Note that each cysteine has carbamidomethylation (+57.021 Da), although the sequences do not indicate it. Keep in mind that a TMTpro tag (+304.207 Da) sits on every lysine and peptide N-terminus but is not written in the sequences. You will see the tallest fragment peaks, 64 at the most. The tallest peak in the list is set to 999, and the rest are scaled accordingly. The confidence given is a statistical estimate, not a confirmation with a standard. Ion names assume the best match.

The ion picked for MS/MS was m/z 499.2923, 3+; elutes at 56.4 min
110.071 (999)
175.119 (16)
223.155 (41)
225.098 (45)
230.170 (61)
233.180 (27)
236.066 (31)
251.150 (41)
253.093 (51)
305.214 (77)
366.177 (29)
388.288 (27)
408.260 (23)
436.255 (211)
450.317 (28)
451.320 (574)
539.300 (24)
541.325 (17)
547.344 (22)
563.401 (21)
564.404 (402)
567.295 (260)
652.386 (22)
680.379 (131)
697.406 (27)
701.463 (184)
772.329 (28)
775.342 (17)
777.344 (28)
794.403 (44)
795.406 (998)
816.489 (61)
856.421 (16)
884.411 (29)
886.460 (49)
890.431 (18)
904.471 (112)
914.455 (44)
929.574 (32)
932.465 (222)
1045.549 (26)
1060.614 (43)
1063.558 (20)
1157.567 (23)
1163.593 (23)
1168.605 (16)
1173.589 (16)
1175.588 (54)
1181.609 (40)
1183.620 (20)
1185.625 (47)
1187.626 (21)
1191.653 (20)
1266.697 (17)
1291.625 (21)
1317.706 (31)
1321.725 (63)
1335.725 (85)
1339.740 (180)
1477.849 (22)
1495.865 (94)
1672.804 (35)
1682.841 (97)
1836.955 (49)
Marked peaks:
ion	m/z
Imm-H	110.071
int(HL-CO)	223.155
int(DH-CO)	225.098
int(HL)	251.150
int(DH)	253.093
tag ion	305.214
int(LDH)	366.177
a1	408.260
b1	436.255
y1	451.320
a2	539.300
y2	564.404
b2	567.295
a3	652.386
b3	680.379
y3	701.463
b4	795.406
y4	816.489
a5	904.471
b5-H2O	914.455
y5	929.574
b5	932.465
b6	1045.549
y6	1060.614
precursor	1495.865
ID: MMLDHLK [99%]
Formula: C54[13C]14H116N12[15N]4O16S2 | Monoisotopic mass: 1494.8548 Da | Share of listed intensity explained: 77% | Backbone bonds with an ion: 6 of 6 | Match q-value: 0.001 | Species: Rattus norvegicus | Cleavage: one end was not made by the enzyme

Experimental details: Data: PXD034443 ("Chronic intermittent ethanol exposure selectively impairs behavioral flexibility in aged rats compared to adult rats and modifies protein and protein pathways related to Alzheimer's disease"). Sampled organism(s): Rattus norvegicus. Conditions of this sample: material: hippocampus; time: young adult (8 weeks old at start); tmt mix: ethanol gavage and water gavage rats; fraction: 14. Digestion was done with trypsin. Acquisition was done on Q Exactive HF.